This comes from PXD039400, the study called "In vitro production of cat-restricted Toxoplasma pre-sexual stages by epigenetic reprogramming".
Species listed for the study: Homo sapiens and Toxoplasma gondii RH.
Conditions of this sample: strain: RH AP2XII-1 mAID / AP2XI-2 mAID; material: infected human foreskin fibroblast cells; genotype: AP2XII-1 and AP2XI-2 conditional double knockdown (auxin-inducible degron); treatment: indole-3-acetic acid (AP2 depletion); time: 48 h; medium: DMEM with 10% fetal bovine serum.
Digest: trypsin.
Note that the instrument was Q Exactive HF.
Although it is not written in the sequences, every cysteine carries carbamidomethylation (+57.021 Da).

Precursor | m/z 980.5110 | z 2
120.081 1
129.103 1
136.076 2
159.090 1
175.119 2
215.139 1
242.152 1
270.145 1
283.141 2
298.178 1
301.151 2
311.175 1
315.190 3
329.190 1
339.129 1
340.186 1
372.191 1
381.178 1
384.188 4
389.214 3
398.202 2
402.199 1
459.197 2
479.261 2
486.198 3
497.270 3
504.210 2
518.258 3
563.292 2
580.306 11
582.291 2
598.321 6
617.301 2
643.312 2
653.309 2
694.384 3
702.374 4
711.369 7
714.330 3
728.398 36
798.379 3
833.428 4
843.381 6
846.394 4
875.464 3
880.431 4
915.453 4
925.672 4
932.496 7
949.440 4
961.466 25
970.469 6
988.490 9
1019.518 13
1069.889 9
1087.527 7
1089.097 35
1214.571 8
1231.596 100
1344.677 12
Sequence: NSVTLTIPDSGFPLENQK
Match probability: 99%
Molecular formula: C86H138N22O30; Monoisotopic mass: 1958.9949 Da; Backbone bonds with an ion: 9 of 17; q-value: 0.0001; From protein: SRS19D (BN1205_042270, B9QQ20); Location: 302-319; Protein's organism: Toxoplasma gondii; Measured neutral mass: 1959.007 Da; Residues the ladder does not order: N1-V3, L5-T6, P8-D9, S10-G11, P13-L14, N16-K18
What each peak is:
120.081,immonium F
129.103,y1-18
215.139,internal-TL
283.141,b3-18
301.151,b3
340.186,internal-PLE
372.191,y3-17
384.188,b4-18
389.214,y3
402.199,b4
497.270,b5-18
504.210,internal-PDSGF
518.258,y4
582.291,internal-PLENQ
598.321,b6-18
711.369,y6-17
728.398,y6
875.464,y7
915.453,y8-17
1019.518,y9
1214.571,y11-17
1231.596,y11
1344.677,y12